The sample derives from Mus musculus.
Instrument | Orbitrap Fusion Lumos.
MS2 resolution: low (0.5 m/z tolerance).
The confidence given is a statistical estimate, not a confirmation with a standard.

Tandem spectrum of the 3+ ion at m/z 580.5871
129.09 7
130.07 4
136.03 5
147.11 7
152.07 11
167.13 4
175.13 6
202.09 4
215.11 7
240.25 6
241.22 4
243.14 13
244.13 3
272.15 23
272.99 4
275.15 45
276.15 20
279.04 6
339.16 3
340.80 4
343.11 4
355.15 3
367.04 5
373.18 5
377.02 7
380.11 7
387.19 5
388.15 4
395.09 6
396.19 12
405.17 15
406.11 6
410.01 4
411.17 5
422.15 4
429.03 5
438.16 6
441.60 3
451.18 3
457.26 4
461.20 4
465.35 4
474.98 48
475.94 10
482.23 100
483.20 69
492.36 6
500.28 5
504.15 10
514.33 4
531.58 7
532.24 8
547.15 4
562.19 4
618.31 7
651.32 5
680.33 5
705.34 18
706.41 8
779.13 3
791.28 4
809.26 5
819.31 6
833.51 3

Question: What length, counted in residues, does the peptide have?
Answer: A total of 15 residues.

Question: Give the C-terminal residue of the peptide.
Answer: Arginine [R].

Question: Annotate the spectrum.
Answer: 175.13 y1 +R; 276.15 y2 +T; 405.17 y3 +E; 504.15 y4 +V; 618.31 y5 +N; 705.34 y6 +S; 482.23 y8++ +EQ; 243.14 b2 +LE; 387.19 y3-H2O; 411.17 b4-H3PO4; 680.33 b7-H3PO4; 809.26 b8-H3PO4; 215.11 a2; 406.11 y3 M+1; 706.41 y6 M+1

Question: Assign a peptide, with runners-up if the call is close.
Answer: LEVS[Phospho]PGDEQSNVETR
Assignment confidence: 98%
Close rivals: none in contention